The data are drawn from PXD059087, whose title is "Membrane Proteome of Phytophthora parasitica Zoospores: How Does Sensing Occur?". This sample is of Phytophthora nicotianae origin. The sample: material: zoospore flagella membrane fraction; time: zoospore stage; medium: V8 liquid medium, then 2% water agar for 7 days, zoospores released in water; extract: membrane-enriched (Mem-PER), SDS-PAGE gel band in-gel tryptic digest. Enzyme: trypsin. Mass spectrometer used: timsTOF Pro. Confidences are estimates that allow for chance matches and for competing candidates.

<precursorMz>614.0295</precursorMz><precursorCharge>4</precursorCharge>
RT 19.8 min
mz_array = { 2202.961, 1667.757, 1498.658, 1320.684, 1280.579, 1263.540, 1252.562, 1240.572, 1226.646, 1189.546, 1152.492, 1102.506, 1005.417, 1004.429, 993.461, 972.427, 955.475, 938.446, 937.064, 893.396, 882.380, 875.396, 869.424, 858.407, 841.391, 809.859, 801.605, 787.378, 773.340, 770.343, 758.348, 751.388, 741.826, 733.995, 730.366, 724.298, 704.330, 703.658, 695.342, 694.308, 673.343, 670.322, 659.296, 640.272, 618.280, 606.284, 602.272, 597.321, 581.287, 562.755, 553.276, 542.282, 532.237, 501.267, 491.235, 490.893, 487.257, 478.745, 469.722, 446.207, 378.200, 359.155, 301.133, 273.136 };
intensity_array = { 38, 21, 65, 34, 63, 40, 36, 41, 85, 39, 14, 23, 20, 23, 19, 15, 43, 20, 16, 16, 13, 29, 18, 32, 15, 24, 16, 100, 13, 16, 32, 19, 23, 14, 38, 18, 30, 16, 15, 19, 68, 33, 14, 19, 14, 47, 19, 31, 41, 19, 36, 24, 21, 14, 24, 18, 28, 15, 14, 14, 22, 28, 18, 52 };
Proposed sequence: AFQYAASHPHEVC[Carbamidomethyl]PANWKPGGE (probable)
Backbone bonds with an ion: 7 of 21
Protein: thioredoxin-dependent peroxiredoxin (L914_05607, W2NQV9)
Measured neutral mass: 2452.089 Da
Peptide ends: one end was not made by the enzyme
Assigned peaks:
  359.155 y4
  469.722 y9-NH3++
  487.257 y5
  597.321 int PANWK
  673.343 y6
  770.343 y7-NH3
  787.378 y7
  841.391 y8-NH3
  858.407 y8
  882.380 b16-NH3++
  938.446 y9-NH3
  955.475 y9
  972.427 y18++
  1498.658 b13